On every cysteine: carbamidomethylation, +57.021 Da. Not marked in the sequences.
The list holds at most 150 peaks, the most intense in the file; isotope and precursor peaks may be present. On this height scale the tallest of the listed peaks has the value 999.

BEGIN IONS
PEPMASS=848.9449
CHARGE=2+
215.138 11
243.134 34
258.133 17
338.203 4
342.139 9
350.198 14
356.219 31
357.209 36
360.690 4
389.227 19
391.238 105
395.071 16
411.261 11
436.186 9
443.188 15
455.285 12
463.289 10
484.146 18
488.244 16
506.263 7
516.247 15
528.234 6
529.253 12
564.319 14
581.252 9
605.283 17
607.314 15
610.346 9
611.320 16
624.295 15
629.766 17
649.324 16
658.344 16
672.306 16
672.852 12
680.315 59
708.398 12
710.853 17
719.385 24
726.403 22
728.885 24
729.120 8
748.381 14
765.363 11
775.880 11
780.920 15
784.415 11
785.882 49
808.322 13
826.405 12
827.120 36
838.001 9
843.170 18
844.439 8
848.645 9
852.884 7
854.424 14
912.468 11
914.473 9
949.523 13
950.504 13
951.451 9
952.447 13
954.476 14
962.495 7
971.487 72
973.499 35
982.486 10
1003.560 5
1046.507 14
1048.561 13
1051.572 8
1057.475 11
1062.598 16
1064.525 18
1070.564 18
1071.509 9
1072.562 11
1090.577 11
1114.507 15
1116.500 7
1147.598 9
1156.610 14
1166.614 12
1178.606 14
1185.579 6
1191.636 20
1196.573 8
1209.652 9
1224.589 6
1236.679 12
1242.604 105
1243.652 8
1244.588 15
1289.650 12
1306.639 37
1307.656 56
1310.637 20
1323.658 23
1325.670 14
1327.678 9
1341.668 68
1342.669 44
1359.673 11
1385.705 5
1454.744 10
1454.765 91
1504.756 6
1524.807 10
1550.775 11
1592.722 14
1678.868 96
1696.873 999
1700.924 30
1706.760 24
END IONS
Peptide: EILVGDVGATITDPFK and a sodium ion in place of a proton (+21.982 Da), position not fixed by the fragments, probability 90%
Protein match: Destrin (Dstn, Q9R0P5); Position in protein: 54-69
Matched peaks:
  1696.87 parent
  1242.60 y12
  391.24 y3
  1454.77 y14
  1341.67 y13
  1342.67 y13 13C
  1306.64 b13
  243.13 b2
  356.22 b3
  1323.66 y13-H2O
  1191.64 b12
  649.32 b6
  488.24 y4-H2O
  607.31 y5
  748.38 b7
  1048.56 y10
  455.29 b4
  215.14 a2
  1090.58 b11
  1072.56 b11-H2O
  1550.78 b15
  784.42 y15++
  506.26 y4
  1185.58 y11
  1224.59 y12-H2O
  1385.71 b14-H2O
  338.20 b3-H2O

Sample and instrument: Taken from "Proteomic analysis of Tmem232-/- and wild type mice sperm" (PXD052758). The sample is from Mus musculus. The sample: material: sperm from caudal epididymis; time: 8 weeks old; multiplexed genotypes: Tmem232 knockout and wild type. The proteins were cleaved with trypsin. MS used: timsTOF Pro. The software merged each recognised isotope cluster into one peak at charge 1.